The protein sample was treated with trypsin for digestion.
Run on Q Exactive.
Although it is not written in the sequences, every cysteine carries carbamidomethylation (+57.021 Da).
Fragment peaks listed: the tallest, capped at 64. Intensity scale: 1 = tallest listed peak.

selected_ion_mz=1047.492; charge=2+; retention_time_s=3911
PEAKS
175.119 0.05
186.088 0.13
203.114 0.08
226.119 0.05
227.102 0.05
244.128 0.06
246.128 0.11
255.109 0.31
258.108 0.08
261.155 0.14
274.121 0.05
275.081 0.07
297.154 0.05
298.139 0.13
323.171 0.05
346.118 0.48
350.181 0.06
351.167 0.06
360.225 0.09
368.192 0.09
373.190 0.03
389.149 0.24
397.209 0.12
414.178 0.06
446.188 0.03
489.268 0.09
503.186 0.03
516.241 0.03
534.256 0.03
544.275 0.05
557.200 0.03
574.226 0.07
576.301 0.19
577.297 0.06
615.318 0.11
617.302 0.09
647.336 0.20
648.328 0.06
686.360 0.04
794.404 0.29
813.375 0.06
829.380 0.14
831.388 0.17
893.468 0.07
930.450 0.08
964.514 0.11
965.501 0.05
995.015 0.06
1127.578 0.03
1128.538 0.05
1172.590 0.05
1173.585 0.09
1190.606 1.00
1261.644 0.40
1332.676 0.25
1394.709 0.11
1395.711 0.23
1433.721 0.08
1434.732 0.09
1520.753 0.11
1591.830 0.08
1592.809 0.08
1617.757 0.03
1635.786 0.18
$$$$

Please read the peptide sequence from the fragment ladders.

The precursor's neutral mass is 2092.969 Da, given m/z 1047.492 and charge 2+.

Starting from water plus a proton (19.018), the y series reads from the C-terminus:
y2 261.155: +242.137 = possibly E + L/I, or K + N (order not shown)
y3 360.225: +99.070 = V
y4 489.268: +129.043 = E
y5 576.301: +87.033 = S
y6 647.336: +71.035 = A
y7 794.404: +147.068 = F
y8 893.468: +99.064 = V
y9 964.514: +71.046 = A
y11 1190.606: +226.092 = possibly E + P (order not shown)
y12 1261.644: +71.038 = A
y13 1332.676: +71.032 = A
y14 1433.721: +101.045 = T
y15 1520.753: +87.032 = S
y16 1635.786: +115.033 = D
Delta mass, final y ion to intact peptide (MH+): 458.19 = residues not identified by this step

b ions: N-terminus first, starting mass one proton (1.007):
b2 186.088: +185.081 = possibly A + N, or G + Q (order not shown)
b3 346.118: +160.030 = C(+57.02)
b5 574.226: +228.108 = possibly D + L/I, or E + V, or M + P (order not shown)

Given the precursor mass, the b ion at 346.118 and the y ion at 1635.786 break bonds that are 113.08 apart: L/I

From these steps alone: [gap 185.081]CLDSTAA[gap 226.092]AVFASEV[gap 242.137]. Mass does not tell L from I, so L stands for either.

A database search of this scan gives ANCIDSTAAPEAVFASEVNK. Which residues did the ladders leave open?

The gap of 185.081 is AN, calculated 185.080.
The gap of 226.092 is PE, calculated 226.095.
The gap of 242.137 is NK, calculated 242.138.
Whole peptide: calculated 2092.974 Da, measured 2092.969.

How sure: 99%
Peaks accounted for: 261.155 [y2], 360.225 [y3], 489.268 [y4], 576.301 [y5], 647.336 [y6], 794.404 [y7], 893.468 [y8], 964.514 [y9], 1190.606 [y11], 1261.644 [y12], 1332.676 [y13], 1433.721 [y14], 1520.753 [y15], 1635.786 [y16], 186.088 [b2], 346.118 [b3], 574.226 [b5], 244.128 [y2-NH3], 1172.590 [y11-H2O], 1173.585 [y11-NH3], 1617.757 [y16-H2O], 557.200 [b5-NH3], 227.102 [internal-PE], 246.128 [internal-CI-CO], 274.121 [internal-CI], 275.081 [internal-NC], 298.139 [internal-APE], 389.149 [internal-CID], 397.209 [internal-PEAV], 544.275 [internal-PEAVF], 615.318 [internal-PEAVFA], 1434.732 [y14 M+1]
Another precursor seems to contribute: LMQEPVPGINAIPDEQNAR, 2+, precursor 1046.53. Ions: 175.119 [y1], 373.190 [b3], 617.302 [y5], 829.380 [y7], 1394.709 [y13]